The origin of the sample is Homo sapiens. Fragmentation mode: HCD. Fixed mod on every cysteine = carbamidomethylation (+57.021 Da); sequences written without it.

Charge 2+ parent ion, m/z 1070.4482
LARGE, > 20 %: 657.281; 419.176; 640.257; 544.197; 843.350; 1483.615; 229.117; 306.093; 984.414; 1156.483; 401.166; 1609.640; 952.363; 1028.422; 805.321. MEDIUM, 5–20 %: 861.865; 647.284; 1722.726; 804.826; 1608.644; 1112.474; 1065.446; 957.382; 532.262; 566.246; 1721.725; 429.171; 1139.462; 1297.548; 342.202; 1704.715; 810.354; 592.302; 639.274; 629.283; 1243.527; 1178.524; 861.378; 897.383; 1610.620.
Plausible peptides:
* ANDQDIGENAQSSYDIIDGD: firm, 99%
Precursor mass error: -2.7 ppm; Protein match: Cadherin-8 (CDH8, P55286); Organism: Homo sapiens; Observed mass: 2138.882 Da; Residues whose order the peaks leave open: A1-Q4, G7-E8, D18-D20
Peak labels: y3 306.09; y4 419.18; y5 532.26; y6 647.28; y7 810.35; y8 897.38; y9 984.41; y10 1112.47; y12 1297.55; y14 1483.62; b4 429.17; b5 544.20; b6 657.28; b8 843.35; b9 957.38; b10 1028.42; b11 1156.48; b12 1243.53; b15 1608.64; b16 1721.73; y4-H2O 401.17; y6-H2O 629.28; b6-H2O 639.27; b6-NH3 640.26; b11-NH3 1139.46; b16-NH3 1704.72; internal-DI 229.12; internal-DII 342.20; b15 iso1 1609.64; b16 iso1 1722.73